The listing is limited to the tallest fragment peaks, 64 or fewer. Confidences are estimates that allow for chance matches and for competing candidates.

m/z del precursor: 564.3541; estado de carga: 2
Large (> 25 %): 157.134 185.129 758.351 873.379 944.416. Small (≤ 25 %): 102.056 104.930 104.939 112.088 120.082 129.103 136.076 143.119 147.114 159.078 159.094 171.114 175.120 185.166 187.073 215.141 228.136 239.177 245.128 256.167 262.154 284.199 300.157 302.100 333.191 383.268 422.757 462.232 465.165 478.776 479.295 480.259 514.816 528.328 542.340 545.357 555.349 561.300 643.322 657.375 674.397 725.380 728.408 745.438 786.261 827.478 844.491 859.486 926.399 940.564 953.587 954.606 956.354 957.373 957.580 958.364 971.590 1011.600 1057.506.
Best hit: VALVAETLRR
Confidence: 0.99
Formula: C49H90N16O14; Mass error: +10.1 ppm; Bonds covered: 7 of 9; Protein: ATP synthase subunit alpha (atpA, A0A4P6HP40); Protein positions: 205-214; Observed mass: 1126.694 Da; Cleavage: one end was not made by the enzyme; Order not shown by the fragments: T7-R9
Peak annotations:
175.120: y1
545.357: y4
674.397: y5
745.438: y6
844.491: y7
422.757: y7++
957.580: y8
479.295: y8++
514.816: y9++
171.114: b2
284.199: b3
383.268: b4
953.587: b9
528.328: y4-NH3
657.375: y5-NH3
728.408: y6-NH3
827.478: y7-NH3
940.564: y8-NH3
1011.600: y9-NH3
143.119: a2
555.349: p-H2O++
300.157: internal VAE
102.056: imm E
112.088: imm R-NH3

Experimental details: Recorded for this sample: material: cells; genotype: wild type; treatment: electron donor: methanol; dose: 20 mM; medium: sulfate basal medium with cobalt and vitamin B12; time: mid-exponential phase. Digestion of the proteins employed trypsin. How were the spectra acquired? On Orbitrap Exploris 480, using HCD.